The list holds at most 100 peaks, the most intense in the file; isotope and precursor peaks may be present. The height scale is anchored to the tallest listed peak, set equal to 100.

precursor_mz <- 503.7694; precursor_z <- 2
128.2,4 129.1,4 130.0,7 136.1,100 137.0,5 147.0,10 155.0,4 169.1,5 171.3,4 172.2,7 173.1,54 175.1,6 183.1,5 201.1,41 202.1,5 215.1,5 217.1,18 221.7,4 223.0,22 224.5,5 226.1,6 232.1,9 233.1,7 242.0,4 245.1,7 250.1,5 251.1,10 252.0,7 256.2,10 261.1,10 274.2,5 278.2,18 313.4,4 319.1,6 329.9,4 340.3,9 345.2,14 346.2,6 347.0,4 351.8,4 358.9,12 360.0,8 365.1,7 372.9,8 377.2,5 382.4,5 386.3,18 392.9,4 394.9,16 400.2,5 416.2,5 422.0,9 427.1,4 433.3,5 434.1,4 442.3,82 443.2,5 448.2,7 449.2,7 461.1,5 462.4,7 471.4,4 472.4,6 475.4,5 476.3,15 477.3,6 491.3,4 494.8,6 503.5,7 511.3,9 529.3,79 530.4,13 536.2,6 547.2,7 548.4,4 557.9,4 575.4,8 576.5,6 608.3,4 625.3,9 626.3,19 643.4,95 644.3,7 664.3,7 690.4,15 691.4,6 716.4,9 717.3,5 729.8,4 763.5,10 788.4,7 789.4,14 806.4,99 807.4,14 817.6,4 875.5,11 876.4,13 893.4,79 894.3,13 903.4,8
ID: ISYNSPLGR
Estimated probability: 0.99
Could also be: none found
Precursor error: -0.1 ppm
Explained intensity: 62%
Stretches of unproven order: none
Fragment assignments:
175.1	y1
232.1	y2
345.2	y3
442.3	y4
529.3	y5
643.4	y6
806.4	y7
893.4	y8
201.1	b2
215.1	y2-NH3
511.3	y5-H2O
625.3	y6-H2O
626.3	y6-NH3
788.4	y7-H2O
789.4	y7-NH3
394.9	y7-H2O++
875.5	y8-H2O
876.4	y8-NH3
183.1	b2-H2O
547.2	b5-H2O
173.1	a2
136.1	Y immonium
443.2	y4 iso1
530.4	y5 iso1
548.4	b5-H2O iso1
807.4	y7 iso1
894.3	y8 iso1

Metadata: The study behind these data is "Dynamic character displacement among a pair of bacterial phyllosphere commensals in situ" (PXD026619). Species listed for the study: Rhizobium sp. Leaf68 and Sphingomonas sp. Leaf257. Digest: trypsin. Data were collected with HCD fragmentation on Orbitrap Fusion. Fragment m/z values are accurate only to about 0.5.